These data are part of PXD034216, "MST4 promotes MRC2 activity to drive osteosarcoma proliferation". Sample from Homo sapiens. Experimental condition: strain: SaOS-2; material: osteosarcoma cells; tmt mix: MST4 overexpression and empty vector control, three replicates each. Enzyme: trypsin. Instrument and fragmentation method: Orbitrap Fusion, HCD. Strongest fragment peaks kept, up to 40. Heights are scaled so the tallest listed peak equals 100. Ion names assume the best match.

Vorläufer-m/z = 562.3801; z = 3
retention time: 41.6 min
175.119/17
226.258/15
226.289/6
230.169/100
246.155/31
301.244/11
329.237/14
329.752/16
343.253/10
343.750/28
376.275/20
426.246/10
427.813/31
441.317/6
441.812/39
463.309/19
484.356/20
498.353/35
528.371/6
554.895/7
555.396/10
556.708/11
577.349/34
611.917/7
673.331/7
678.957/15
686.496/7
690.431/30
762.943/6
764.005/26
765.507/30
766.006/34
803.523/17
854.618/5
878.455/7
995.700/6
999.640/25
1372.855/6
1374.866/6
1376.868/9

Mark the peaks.
m/z 376.28: y1
m/z 463.31: y2
m/z 577.35: y3
m/z 690.43: y4
m/z 803.52: y5
m/z 999.64: y7
m/z 678.96: y8++
m/z 329.24: b1
m/z 686.50: b2
m/z 343.75: b2++
m/z 441.81: b4++
m/z 995.70: b5
m/z 498.35: b5++
m/z 554.90: b6++
m/z 611.92: b7++
m/z 301.24: a1
m/z 556.71: prec-NH3+++
m/z 230.17: whole tag
m/z 555.40: b6++ isotope

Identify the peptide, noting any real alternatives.
(tmt)-VK(tmt)PVLLNSK(tmt), almost certain

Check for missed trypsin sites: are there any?
Missed cleavages: none.

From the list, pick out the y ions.
y1, y2, y3, y4, y5, y7 and y8.

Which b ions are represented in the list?
b1, b2, b4, b5, b6 and b7.